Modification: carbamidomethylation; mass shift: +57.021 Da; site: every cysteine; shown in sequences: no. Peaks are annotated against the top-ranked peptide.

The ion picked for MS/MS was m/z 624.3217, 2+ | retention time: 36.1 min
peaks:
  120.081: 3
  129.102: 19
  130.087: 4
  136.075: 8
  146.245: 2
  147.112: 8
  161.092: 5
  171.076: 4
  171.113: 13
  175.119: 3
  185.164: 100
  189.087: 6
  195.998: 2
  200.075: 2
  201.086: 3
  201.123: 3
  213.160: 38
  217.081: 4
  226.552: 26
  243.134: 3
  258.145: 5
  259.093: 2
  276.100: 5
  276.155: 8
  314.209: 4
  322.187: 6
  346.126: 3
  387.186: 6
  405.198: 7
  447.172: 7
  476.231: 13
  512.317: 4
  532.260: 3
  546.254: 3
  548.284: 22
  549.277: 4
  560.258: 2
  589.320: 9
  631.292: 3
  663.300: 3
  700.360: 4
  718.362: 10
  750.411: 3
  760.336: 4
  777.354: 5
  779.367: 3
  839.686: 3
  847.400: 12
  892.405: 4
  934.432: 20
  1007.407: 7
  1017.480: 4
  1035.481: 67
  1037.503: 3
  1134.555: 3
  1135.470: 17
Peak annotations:
ion	m/z
y1-H2O	129.102
y1-NH3	130.087
y1	147.112
int TS-CO	161.092
int TS-H2O	171.076
a2	185.164
int TS	189.087
int AE	201.086
int VT	201.123
b2	213.160
int SE	217.081
int EL	243.134
y2-H2O	258.145
int EE	259.093
y2	276.155
b3	314.209
int SEE	346.126
y3-H2O	387.186
y3	405.198
int TSEE	447.172
y4	476.231
y5	589.320
y6-H2O	700.360
y6	718.362
y7	847.400
y8	934.432
y9-H2O	1017.480
y9	1035.481
y10	1134.555
Plausible peptides: {"LVTSEELAEEK": "firm"}
Mods: none
Elemental formula: C53H90N12O22
Share of listed intensity explained: 70%
Bonds covered: 10 of 10
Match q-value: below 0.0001
Neutral mass: 1246.629 Da
Peptide ends: one end was not made by the enzyme
Residues whose order the peaks leave open: none

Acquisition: Origin (species): Fervidobacterium pennivorans DSM 9078. Sample details: strain: DSM 9078; genome: CP003260. Proteins were proteolysed with trypsin. Mass spectrometer used: Orbitrap Exploris 480.